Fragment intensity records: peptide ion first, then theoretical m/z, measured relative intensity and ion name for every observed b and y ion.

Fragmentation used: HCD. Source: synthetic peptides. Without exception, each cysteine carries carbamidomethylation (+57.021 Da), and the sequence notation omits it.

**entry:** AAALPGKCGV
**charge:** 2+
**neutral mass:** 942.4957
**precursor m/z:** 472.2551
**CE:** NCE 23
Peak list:
118.09 = 6 <y1>; 143.08 = 5 <b2>; 214.12 = 38 <b3>; 309.16 = 12 <y6++>;
327.20 = 13 <b4>; 365.70 = 4 <y7++>; 463.23 = 2 <y4>; 520.25 = 2 <y5>;
617.31 = 100 <y6>; 730.39 = 5 <y7>; 801.43 = 5 <y8>

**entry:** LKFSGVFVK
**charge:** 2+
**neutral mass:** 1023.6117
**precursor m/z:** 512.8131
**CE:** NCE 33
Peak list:
147.11 = 27 <y1>; 242.19 = 29 <b2>; 246.18 = 20 <y2>; 389.25 = 14 <b3>;
393.25 = 34 <y3>; 456.27 = 35 <y8++>; 549.34 = 12 <y5>; 632.38 = 4 <b6>;
636.37 = 34 <y6>; 779.45 = 3 <b7>; 783.44 = 100 <y7>; 911.53 = 7 <y8>

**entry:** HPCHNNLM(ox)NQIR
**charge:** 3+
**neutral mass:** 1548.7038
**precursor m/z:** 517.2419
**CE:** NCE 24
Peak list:
175.12 = 10 <y1>; 235.12 = 7 <b2>; 266.61 = 3 <b4++>; 288.20 = 5 <y2>;
323.63 = 17 <b5++>; 339.17 = 2 <y5++>; 380.65 = 67 <b6++>; 395.15 = 1 <b3>;
395.72 = 7 <y6++>; 416.26 = 3 <y3>; 437.19 = 34 <b7++>; 452.74 = 2 <y7++>;
509.76 = 7 <y8++>; 510.71 = 19 <b8++>; 530.30 = 30 <y4>; 532.21 = 12 <b4>;
578.29 = 7 <y9++>; 631.76 = 8 <b10++>; 646.25 = 2 <b5>; 658.30 = 13 <y10++>;
677.34 = 49 <y5>; 688.30 = 4 <b11++>; 706.83 = 100 <y11++>; 760.29 = 2 <b6>;
790.42 = 21 <y6>; 873.38 = 2 <b7>; 904.47 = 8 <y7>; 1018.51 = 2 <y8>

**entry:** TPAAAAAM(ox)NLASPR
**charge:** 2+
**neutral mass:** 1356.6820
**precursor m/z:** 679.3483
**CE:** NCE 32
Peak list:
175.12 = 7 <y1>; 199.11 = 63 <b2>; 270.14 = 100 <b3>; 272.17 = 38 <y2>;
341.18 = 71 <b4>; 359.20 = 49 <y3>; 402.71 = 1 <y7++>; 412.22 = 41 <b5>;
430.24 = 36 <y4>; 438.22 = 8 <y8++>; 473.74 = 2 <y9++>; 483.26 = 21 <b6>;
509.26 = 4 <y10++>; 543.32 = 13 <y5>; 544.78 = 3 <y11++>; 554.29 = 9 <b7>;
580.30 = 2 <y12++>; 628.82 = 40 <y13++>; 657.37 = 30 <y6>; 701.33 = 3 <b8>;
804.40 = 36 <y7>; 815.37 = 2 <b9>; 875.44 = 76 <y8>; 928.46 = 5 <b10>;
946.48 = 99 <y9>; 999.49 = 4 <b11>; 1017.51 = 87 <y10>; 1088.55 = 57 <y11>;
1159.59 = 44 <y12>; 1256.64 = 2 <y13>

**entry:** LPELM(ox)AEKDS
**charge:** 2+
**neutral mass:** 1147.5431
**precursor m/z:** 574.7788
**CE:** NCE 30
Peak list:
106.05 = 2 <y1>; 211.14 = 9 <b2>; 221.08 = 6 <y2>; 340.19 = 15 <b3>;
349.17 = 8 <y3>; 405.19 = 4 <y7++>; 453.27 = 3 <b4>; 464.74 = 1 <b8++>;
478.21 = 3 <y4>; 518.24 = 100 <y9++>; 522.26 = 17 <b9++>; 549.25 = 8 <y5>;
600.31 = 4 <b5>; 671.34 = 3 <b6>; 696.29 = 6 <y6>; 800.39 = 7 <b7>;
809.37 = 13 <y7>; 928.48 = 2 <b8>; 938.41 = 13 <y8>; 1035.47 = 12 <y9>

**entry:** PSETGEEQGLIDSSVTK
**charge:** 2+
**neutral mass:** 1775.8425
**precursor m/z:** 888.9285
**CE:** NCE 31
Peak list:
147.11 = 32 <y1>; 185.09 = 93 <b2>; 248.16 = 100 <y2>; 314.13 = 85 <b3>;
347.23 = 26 <y3>; 415.18 = 50 <b4>; 434.26 = 39 <y4>; 521.29 = 77 <y5>;
601.25 = 44 <b6>; 636.32 = 34 <y6>; 730.29 = 34 <b7>; 749.40 = 24 <y7>;
919.51 = 60 <y9>; 1047.57 = 73 <y10>; 1176.61 = 77 <y11>; 1305.65 = 18 <y12>;
1362.67 = 88 <y13>; 1463.72 = 56 <y14>; 1592.77 = 22 <y15>; 1679.80 = 27 <y16>

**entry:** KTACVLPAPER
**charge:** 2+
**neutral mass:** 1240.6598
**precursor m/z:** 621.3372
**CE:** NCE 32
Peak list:
175.12 = 15 <y1>; 230.15 = 9 <b2>; 301.19 = 5 <b3>; 401.21 = 8 <y3>;
461.22 = 3 <b4>; 472.25 = 4 <y4>; 560.29 = 10 <b5>; 569.30 = 100 <y5>;
673.37 = 15 <b6>; 682.39 = 47 <y6>; 781.46 = 28 <y7>; 841.46 = 5 <b8>;
941.49 = 28 <y8>; 1012.52 = 59 <y9>; 1067.56 = 3 <b10>; 1113.57 = 52 <y10>

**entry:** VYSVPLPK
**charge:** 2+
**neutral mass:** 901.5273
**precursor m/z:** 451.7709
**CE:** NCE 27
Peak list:
147.11 = 2 <y1>; 244.17 = 34 <y2>; 263.14 = 18 <b2>; 350.17 = 4 <b3>;
357.25 = 1 <y3>; 402.24 = 3 <y7++>; 454.30 = 44 <y4>; 553.37 = 6 <y5>;
640.40 = 100 <y6>; 803.47 = 36 <y7>